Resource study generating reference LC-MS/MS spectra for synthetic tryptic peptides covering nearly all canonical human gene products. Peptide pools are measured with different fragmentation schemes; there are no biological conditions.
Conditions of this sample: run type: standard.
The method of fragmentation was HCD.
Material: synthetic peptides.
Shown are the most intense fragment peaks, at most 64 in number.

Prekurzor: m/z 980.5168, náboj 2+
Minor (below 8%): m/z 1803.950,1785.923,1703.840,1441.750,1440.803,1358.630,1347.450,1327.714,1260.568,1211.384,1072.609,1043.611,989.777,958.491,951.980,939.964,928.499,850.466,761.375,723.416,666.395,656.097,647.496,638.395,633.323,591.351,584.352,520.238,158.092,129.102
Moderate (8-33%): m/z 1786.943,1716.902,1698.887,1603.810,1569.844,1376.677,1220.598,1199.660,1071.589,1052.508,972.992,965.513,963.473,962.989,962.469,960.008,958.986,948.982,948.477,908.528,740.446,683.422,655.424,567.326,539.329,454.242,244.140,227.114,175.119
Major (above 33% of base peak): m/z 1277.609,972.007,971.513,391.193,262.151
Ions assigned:
175.119,y1
262.151,y2
391.193,y3
520.238,y4
633.323,y5
761.375,y6
1052.508,y8
1220.598,y10
1277.609,y11
1376.677,y12
1603.810,y15
1716.902,y16
244.140,b2
584.352,b6
683.422,b7
740.446,b8
908.528,b10
1071.589,b11
1199.660,b12
1327.714,b13
1440.803,b14
1569.844,b15
1698.887,b16
1785.923,b17
158.092,y1-NH3
1260.568,y11-NH3
928.499,y17-NH3++
227.114,b2-NH3
454.242,b5-NH3
567.326,b6-NH3
666.395,b7-NH3
723.416,b8-NH3
655.424,a7
971.513,parent-H2O++
972.007,parent-NH3++
Peptide call: SRLGGIVGPAYQQLEESR, probability 0.99
Mods: none | Formula: C84H138N26O28 | Calculated monoisotopic mass: 1959.0174 Da | Precursor mass error: +0.8 ppm | Bond coverage: 13 of 17 | Order not shown by the fragments: S1-R2, G4-I6, P9-A10